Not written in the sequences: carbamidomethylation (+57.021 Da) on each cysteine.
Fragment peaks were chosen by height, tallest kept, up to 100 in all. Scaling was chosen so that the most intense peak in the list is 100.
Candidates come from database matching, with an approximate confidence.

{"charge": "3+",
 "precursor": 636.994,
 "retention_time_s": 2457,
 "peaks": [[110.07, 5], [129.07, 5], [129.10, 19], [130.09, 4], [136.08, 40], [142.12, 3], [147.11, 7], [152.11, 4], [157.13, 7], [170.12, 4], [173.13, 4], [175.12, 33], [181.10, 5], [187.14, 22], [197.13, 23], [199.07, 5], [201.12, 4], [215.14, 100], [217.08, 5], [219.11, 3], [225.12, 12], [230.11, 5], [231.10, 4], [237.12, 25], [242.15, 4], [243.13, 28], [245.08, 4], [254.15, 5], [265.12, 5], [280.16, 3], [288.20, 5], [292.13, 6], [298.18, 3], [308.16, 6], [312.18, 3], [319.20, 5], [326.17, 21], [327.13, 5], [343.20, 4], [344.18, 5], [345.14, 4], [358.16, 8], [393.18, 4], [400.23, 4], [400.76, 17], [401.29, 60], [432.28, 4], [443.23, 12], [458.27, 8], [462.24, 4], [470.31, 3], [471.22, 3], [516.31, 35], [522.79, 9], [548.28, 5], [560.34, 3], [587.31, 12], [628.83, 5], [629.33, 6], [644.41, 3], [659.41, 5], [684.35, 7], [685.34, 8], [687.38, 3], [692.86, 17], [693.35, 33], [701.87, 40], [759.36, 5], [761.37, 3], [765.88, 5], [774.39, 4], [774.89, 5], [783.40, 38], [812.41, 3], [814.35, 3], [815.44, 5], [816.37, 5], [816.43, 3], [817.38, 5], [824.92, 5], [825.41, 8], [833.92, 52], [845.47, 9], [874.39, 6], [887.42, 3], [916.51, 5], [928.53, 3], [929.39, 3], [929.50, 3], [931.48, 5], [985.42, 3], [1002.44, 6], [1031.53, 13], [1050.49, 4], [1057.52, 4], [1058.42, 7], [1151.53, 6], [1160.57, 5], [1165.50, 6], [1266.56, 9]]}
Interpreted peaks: 215.14 (a2) | 401.29 (y3) | 833.92 (y13++) | 701.87 (y11++) | 136.08 (Y immonium) | 783.40 (y12++) | 516.31 (y4) | 175.12 (y1) | 693.35 (y11-NH3++) | 243.13 (b2) | 237.12 (int TY-CO) | 326.17 (b3-H2O) | 400.76 (y6++) | 692.86 (y11-H2O++) | 225.12 (b2-H2O) | 587.31 (y9++) | 522.79 (y8++) | 458.27 (y7++) | 825.41 (y13-NH3++) | 292.13 (int YQ) | 629.33 (y10-NH3++) | 288.20 (y2) | 217.08 (int ED-CO) | 344.18 (b3) | 230.11 (int QT) | 628.83 (y10-H2O++) | 774.89 (y12-NH3++) | 265.12 (int TY) | 824.92 (y13-H2O++) | 245.08 (int ED) | 400.23 (int DRK) | 774.39 (y12-H2O++) | 231.10 (int TE) | 393.18 (int TYQ) | 644.41 (y5)
Candidate peptides:
  ELTYQTEEDRKN[+0.9840]LLR, probability 50%
  ELTYQTEEDRKN[+0.9840]ILR, probability 50%
The I/L forms fit the peaks equally well.
Measured neutral mass: 1907.960 Da

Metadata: This one is from Homo sapiens. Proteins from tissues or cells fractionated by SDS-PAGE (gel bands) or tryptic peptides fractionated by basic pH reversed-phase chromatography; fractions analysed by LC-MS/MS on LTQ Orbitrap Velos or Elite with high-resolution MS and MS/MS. Experimental condition: clinical group: histologically normal; time: adult; material: heart; extract: SDS-PAGE gel protein fractionation; method: gel fractionation, LTQ Orbitrap Elite; fraction: 05. The enzyme used for digestion was trypsin. Which fragmentation method? HCD.